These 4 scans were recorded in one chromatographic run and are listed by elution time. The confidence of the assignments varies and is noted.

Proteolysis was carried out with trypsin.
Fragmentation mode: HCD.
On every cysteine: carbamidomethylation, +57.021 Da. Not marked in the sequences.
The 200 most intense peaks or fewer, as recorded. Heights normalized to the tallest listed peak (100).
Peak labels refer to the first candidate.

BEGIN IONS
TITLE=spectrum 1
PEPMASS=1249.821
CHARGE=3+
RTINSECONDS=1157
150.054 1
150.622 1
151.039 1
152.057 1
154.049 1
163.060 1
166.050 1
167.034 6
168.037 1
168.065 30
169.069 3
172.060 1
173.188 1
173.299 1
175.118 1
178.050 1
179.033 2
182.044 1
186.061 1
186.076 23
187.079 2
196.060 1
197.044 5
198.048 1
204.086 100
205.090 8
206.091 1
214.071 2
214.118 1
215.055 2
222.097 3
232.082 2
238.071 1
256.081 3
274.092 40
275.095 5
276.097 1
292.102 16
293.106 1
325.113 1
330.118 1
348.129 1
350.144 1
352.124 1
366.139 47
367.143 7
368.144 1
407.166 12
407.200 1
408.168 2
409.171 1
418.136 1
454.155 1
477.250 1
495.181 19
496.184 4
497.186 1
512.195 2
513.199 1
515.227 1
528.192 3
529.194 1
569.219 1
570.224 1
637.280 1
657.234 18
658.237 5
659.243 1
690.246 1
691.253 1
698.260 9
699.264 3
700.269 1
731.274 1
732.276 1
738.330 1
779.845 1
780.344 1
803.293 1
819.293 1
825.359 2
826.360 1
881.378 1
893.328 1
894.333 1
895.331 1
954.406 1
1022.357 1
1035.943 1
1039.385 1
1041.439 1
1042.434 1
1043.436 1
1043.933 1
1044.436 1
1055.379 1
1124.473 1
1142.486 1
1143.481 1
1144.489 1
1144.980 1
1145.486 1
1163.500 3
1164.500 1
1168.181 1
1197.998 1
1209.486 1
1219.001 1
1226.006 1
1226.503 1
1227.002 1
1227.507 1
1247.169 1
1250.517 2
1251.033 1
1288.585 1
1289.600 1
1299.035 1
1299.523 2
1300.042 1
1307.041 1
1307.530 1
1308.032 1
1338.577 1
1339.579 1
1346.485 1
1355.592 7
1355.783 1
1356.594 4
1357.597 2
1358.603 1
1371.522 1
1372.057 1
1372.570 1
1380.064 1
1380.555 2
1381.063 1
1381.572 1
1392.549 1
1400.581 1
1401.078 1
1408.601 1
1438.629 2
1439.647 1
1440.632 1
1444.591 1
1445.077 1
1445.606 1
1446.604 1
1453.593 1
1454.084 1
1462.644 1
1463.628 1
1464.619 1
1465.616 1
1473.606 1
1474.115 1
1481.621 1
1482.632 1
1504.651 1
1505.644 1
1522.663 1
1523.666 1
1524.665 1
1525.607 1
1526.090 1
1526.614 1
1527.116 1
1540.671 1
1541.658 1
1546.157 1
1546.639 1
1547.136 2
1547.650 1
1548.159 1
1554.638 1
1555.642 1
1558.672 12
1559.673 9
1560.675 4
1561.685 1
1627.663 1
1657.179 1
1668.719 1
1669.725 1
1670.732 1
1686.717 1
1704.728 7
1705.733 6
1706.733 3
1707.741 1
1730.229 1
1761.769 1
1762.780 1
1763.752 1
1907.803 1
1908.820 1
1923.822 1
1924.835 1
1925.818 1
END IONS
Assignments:
- 168.065: HexNAc-2H2O
- 169.069: HexNAc-2H2O isotope
- 186.076: HexNAc-H2O
- 187.079: HexNAc-H2O isotope
- 204.086: HexNAc
- 205.090: HexNAc isotope
- 206.091: HexNAc 2nd isotope
- 274.092: NeuAc-H2O
- 275.095: NeuAc-H2O isotope
- 276.097: NeuAc-H2O 2nd isotope
- 292.102: NeuAc
- 293.106: NeuAc isotope
- 366.139: HexHexNAc
- 367.143: HexHexNAc isotope
- 368.144: HexHexNAc 2nd isotope
- 512.195: HexHexNAcFuc
- 513.199: HexHexNAcFuc isotope
- 528.192: Hex2HexNAc
- 529.194: Hex2HexNAc isotope
- 637.280: y5
- 657.234: HexHexNAcNeuAc
- 658.237: HexHexNAcNeuAc isotope
- 659.243: HexHexNAcNeuAc 2nd isotope
- 825.359: y7
- 826.360: y7 isotope
- 954.406: y8
- 1142.486: y10
- 1143.481: y10 isotope
- 1144.489: y10 2nd isotope
- 1145.486: y10 3rd isotope
- 1355.592: Y0
- 1356.594: Y0 isotope
- 1357.597: Y0 2nd isotope
- 1358.603: Y0 3rd isotope
- 1558.672: Y1
- 1559.673: Y1 isotope
- 1560.675: Y1 2nd isotope
- 1561.685: Y1 3rd isotope
- 1704.728: Y1+Fuc
- 1705.733: Y1+Fuc isotope
- 1706.733: Y1+Fuc 2nd isotope
- 1707.741: Y1+Fuc 3rd isotope
- 1761.769: Y2
- 1762.780: Y2 isotope
- 1923.822: Y3
- 1924.835: Y3 isotope
Ranking:
- N[+2391.8569]VTSESTCCVAK, 0.90
Order taken from the database: N1-V2, T3-S4, S6-T7, C8-K12

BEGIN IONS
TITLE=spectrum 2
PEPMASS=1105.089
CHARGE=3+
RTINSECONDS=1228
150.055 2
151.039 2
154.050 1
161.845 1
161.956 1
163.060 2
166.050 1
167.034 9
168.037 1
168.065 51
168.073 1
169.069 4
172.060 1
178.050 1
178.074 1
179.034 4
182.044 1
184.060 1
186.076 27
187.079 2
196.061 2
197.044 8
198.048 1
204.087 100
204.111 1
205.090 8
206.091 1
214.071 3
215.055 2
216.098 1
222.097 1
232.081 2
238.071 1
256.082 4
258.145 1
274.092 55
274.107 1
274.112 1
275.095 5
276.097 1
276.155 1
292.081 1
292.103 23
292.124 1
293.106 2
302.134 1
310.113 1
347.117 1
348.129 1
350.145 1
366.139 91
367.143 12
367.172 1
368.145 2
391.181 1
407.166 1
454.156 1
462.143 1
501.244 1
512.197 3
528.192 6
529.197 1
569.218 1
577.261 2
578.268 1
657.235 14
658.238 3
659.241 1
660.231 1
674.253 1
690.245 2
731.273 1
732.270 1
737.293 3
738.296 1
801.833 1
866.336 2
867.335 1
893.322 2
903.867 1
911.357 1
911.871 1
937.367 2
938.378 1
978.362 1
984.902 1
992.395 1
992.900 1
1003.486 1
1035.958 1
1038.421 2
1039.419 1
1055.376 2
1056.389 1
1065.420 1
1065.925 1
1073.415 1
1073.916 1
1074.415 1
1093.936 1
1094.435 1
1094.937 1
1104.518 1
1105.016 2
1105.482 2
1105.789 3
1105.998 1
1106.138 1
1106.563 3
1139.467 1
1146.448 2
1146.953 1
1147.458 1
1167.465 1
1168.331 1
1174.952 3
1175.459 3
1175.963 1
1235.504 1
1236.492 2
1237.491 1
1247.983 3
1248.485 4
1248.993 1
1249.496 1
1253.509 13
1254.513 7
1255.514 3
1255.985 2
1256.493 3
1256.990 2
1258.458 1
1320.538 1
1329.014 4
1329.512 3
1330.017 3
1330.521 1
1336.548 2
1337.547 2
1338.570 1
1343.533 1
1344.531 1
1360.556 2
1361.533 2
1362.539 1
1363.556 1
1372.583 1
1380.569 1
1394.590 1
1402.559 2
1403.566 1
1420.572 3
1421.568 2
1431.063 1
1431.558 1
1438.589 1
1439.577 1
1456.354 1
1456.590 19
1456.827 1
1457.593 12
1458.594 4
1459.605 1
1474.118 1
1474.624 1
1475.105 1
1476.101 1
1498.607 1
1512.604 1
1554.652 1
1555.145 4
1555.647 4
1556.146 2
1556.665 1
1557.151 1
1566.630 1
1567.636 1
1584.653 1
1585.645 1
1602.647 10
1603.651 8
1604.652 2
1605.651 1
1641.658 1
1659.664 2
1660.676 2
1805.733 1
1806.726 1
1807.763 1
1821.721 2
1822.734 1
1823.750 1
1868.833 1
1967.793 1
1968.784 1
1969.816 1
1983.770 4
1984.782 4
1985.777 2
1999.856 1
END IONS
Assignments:
- 168.065: HexNAc-2H2O
- 169.069: HexNAc-2H2O isotope
- 186.076: HexNAc-H2O
- 187.079: HexNAc-H2O isotope
- 204.087: HexNAc
- 205.090: HexNAc isotope
- 206.091: HexNAc 2nd isotope
- 258.145: y2-H2O
- 274.092: NeuAc-H2O
- 275.095: NeuAc-H2O isotope
- 276.097: NeuAc-H2O 2nd isotope
- 276.155: y2
- 292.103: NeuAc
- 293.106: NeuAc isotope
- 302.134: internal TAE
- 347.117: internal CW
- 366.139: HexHexNAc
- 367.143: HexHexNAc isotope
- 368.145: HexHexNAc 2nd isotope
- 462.143: internal CWD
- 512.197: HexHexNAcFuc
- 528.192: Hex2HexNAc
- 529.197: Hex2HexNAc isotope
- 577.261: y4
- 578.268: y4 isotope
- 657.235: HexHexNAcNeuAc
- 658.238: HexHexNAcNeuAc isotope
- 659.241: HexHexNAcNeuAc 2nd isotope
- 737.293: y5
- 738.296: y5 isotope
- 866.336: y6
- 867.335: y6 isotope
- 937.367: y7
- 938.378: y7 isotope
- 992.395: Y4 2+
- 992.900: Y4 2+ isotope
- 1038.421: y8
- 1039.419: y8 isotope
- 1073.415: Y5 2+
- 1073.916: Y5 2+ isotope
- 1074.415: Y5 2+ 2nd isotope
- 1253.509: Y0
- 1254.513: Y0 isotope
- 1255.514: Y0 2nd isotope
- 1456.590: Y1
- 1457.593: Y1 isotope
- 1458.594: Y1 2nd isotope
- 1459.605: Y1 3rd isotope
- 1602.647: Y1+Fuc
- 1603.651: Y1+Fuc isotope
- 1604.652: Y1+Fuc 2nd isotope
- 1605.651: Y1+Fuc 3rd isotope
- 1659.664: Y2
- 1660.676: Y2 isotope
- 1805.733: Y2+Fuc
- 1806.726: Y2+Fuc isotope
- 1821.721: Y3
- 1822.734: Y3 isotope
- 1823.750: Y3 2nd isotope
- 1983.770: Y4
- 1984.782: Y4 isotope
- 1985.777: Y4 2nd isotope
Ranking:
- N[+2059.7349]TTAECWDEK, 0.90
Order taken from the database: N1-T2, W7-D8, E9-K10

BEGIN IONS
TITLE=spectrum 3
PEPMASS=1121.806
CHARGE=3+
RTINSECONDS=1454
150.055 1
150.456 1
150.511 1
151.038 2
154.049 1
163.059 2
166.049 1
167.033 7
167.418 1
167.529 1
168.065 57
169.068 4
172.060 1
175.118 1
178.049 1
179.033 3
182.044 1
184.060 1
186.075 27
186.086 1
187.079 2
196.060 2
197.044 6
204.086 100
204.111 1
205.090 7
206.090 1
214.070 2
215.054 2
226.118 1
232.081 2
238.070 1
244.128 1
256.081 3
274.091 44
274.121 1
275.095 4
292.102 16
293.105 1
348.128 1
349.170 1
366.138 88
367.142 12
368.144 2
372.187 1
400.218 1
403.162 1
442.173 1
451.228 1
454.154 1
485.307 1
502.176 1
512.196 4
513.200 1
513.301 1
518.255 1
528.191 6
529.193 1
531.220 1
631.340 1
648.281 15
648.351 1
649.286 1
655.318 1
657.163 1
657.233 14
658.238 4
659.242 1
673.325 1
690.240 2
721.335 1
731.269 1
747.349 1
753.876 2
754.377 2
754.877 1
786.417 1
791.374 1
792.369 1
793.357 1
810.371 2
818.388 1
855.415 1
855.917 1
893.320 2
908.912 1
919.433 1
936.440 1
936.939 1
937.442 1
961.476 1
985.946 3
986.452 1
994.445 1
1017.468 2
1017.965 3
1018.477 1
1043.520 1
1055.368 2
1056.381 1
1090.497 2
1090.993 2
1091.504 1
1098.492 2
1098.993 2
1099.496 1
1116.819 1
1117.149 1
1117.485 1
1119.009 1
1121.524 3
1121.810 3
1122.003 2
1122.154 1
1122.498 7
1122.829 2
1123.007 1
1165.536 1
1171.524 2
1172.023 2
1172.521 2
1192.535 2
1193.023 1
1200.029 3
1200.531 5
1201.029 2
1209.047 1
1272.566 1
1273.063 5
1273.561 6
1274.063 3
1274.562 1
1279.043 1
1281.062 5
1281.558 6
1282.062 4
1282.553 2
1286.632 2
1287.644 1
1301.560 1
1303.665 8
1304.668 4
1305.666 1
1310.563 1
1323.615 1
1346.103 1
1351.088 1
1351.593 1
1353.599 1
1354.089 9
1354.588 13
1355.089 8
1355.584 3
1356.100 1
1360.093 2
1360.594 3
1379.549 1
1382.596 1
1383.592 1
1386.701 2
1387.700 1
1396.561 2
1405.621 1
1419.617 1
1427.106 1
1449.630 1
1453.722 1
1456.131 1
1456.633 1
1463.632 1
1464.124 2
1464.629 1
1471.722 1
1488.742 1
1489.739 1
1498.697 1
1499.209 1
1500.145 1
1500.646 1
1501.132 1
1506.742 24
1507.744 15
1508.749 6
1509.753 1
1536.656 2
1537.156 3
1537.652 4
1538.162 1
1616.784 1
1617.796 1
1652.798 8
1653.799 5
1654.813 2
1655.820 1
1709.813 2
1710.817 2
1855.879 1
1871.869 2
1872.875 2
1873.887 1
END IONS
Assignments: -
Ranking: no confident match

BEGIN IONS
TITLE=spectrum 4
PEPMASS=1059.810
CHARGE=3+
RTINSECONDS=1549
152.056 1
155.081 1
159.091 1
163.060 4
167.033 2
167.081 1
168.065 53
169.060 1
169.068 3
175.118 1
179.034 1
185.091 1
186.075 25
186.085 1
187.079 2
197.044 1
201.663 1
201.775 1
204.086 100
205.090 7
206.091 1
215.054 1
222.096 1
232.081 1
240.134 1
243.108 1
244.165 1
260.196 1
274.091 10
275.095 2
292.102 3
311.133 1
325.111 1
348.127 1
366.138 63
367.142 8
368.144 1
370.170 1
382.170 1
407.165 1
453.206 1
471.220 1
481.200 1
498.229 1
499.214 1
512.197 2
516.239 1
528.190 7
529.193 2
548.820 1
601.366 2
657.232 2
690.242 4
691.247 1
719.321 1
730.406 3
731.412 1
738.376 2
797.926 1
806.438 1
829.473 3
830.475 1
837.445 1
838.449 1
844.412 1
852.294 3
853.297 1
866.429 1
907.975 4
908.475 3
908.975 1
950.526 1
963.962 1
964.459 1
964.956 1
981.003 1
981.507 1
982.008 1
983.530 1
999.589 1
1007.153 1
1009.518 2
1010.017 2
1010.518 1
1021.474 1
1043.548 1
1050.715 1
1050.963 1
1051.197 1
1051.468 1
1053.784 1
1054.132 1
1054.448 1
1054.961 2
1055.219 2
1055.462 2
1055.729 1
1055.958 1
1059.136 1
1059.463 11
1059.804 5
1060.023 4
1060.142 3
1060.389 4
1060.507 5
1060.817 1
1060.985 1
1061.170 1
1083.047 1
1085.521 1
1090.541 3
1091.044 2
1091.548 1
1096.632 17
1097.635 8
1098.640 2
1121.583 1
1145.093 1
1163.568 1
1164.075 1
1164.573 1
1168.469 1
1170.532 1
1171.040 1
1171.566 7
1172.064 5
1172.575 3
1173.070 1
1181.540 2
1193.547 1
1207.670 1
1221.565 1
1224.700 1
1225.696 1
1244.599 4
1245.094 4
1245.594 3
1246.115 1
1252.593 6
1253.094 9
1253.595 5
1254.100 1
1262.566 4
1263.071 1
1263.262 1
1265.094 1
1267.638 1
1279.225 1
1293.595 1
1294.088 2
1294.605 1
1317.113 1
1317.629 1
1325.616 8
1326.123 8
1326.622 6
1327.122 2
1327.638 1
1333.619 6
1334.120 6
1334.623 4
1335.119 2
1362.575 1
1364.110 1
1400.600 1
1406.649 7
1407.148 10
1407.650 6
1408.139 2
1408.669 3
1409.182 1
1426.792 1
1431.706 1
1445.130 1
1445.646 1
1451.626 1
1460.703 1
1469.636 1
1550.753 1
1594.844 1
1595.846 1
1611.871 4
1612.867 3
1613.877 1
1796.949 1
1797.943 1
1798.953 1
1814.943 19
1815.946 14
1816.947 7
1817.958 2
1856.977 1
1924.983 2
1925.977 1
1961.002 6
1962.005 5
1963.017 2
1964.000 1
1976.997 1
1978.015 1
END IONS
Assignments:
- 155.081: internal PG
- 168.065: HexNAc-2H2O
- 169.068: HexNAc-2H2O isotope
- 186.075: HexNAc-H2O
- 186.085: internal GQ
- 187.079: HexNAc-H2O isotope
- 204.086: HexNAc
- 205.090: HexNAc isotope
- 206.091: HexNAc 2nd isotope
- 243.108: internal GGQ
- 244.165: y4 2+
- 366.138: HexHexNAc
- 367.142: HexHexNAc isotope
- 368.144: HexHexNAc 2nd isotope
- 512.197: HexHexNAcFuc
- 528.190: Hex2HexNAc
- 529.193: Hex2HexNAc isotope
- 601.366: y6
- 730.406: y7
- 731.412: y7 isotope
- 829.473: y8
- 830.475: y8 isotope
- 907.975: Y1 2+
- 908.475: Y1 2+ isotope
- 908.975: Y1 2+ 2nd isotope
- 1009.518: Y2 2+
- 1010.017: Y2 2+ isotope
- 1010.518: Y2 2+ 2nd isotope
- 1059.804: p 3+
- 1060.142: p 3+ isotope
- 1090.541: Y3 2+
- 1091.044: Y3 2+ isotope
- 1091.548: Y3 2+ 2nd isotope
- 1096.632: y11
- 1097.635: y11 isotope
- 1098.640: y11 2nd isotope
- 1171.566: Y4 2+
- 1172.064: Y4 2+ isotope
- 1172.575: Y4 2+ 2nd isotope
- 1173.070: Y4 2+ 3rd isotope
- 1252.593: Y5 2+
- 1253.094: Y5 2+ isotope
- 1253.595: Y5 2+ 2nd isotope
- 1254.100: Y5 2+ 3rd isotope
- 1611.871: Y0
- 1612.867: Y0 isotope
- 1613.877: Y0 2nd isotope
- 1814.943: Y1
- 1815.946: Y1 isotope
- 1816.947: Y1 2nd isotope
- 1817.958: Y1 3rd isotope
- 1961.002: Y1+Fuc
- 1962.005: Y1+Fuc isotope
- 1963.017: Y1+Fuc 2nd isotope
Ranking:
- ANTTQPGIVEGGQVLK with an N-glycan of about 1566 Da, composition not settled, 0.90